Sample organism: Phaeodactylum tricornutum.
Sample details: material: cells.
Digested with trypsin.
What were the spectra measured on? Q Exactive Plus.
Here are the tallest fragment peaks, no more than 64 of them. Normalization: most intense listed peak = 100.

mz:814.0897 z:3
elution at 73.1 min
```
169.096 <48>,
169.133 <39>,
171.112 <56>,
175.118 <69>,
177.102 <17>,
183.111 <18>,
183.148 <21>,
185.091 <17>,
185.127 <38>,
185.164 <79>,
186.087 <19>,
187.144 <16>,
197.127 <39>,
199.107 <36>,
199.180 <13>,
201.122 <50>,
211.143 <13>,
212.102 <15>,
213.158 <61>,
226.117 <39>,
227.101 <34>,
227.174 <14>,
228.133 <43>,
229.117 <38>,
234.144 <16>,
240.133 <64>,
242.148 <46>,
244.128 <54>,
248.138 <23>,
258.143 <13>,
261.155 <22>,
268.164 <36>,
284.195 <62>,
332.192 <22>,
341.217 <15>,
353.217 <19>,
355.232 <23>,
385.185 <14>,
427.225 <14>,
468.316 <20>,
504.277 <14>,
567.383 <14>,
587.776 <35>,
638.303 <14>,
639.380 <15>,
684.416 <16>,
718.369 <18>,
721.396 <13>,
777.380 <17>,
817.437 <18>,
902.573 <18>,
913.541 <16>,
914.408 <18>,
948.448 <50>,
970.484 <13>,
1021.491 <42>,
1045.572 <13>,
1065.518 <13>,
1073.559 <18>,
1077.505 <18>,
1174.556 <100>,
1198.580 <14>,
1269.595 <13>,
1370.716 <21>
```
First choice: LVAVALLDSPWTPENGC[Carbamidomethyl]LTAANK - 99%
PTMs: carbamidomethylation on C17 | Calculated mass: 2439.2468 Da | Precursor mass error: +0.2 ppm | Backbone bonds with an ion: 11 of 22 | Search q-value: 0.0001 | Measured neutral mass: 2439.247 Da
Interpreted peaks:
```
169.096 <48> <none>,
169.133 <39> <none>,
171.112 <56> <none>,
175.118 <69> <none>,
177.102 <17> <none>,
183.111 <18> <none>,
183.148 <21> <none>,
185.091 <17> <none>,
185.127 <38> <none>,
185.164 <79> <a2>,
186.087 <19> <none>,
187.144 <16> <none>,
197.127 <39> <none>,
199.107 <36> <none>,
199.180 <13> <none>,
201.122 <50> <none>,
211.143 <13> <none>,
212.102 <15> <none>,
213.158 <61> <b2>,
226.117 <39> <none>,
227.101 <34> <none>,
227.174 <14> <none>,
228.133 <43> <none>,
229.117 <38> <none>,
234.144 <16> <none>,
240.133 <64> <none>,
242.148 <46> <internal-AVA>,
244.128 <54> <y2-NH3>,
248.138 <23> <none>,
258.143 <13> <none>,
261.155 <22> <y2>,
268.164 <36> <none>,
284.195 <62> <b3>,
332.192 <22> <y3>,
341.217 <15> <internal-VAVA>,
353.217 <19> <none>,
355.232 <23> <internal-AVAL>,
385.185 <14> <internal-PWT>,
427.225 <14> <none>,
468.316 <20> <none>,
504.277 <14> <y5>,
567.383 <14> <b6>,
587.776 <35> <y11++>,
638.303 <14> <y12++>,
639.380 <15> <none>,
684.416 <16> <none>,
718.369 <18> <none>,
721.396 <13> <none>,
777.380 <17> <y7>,
817.437 <18> <none>,
902.573 <18> <none>,
913.541 <16> <none>,
914.408 <18> <none>,
948.448 <50> <y9>,
970.484 <13> <none>,
1021.491 <42> <none>,
1045.572 <13> <none>,
1065.518 <13> <none>,
1073.559 <18> <none>,
1077.505 <18> <y10>,
1174.556 <100> <y11>,
1198.580 <14> <none>,
1269.595 <13> <none>,
1370.716 <21> <none>
```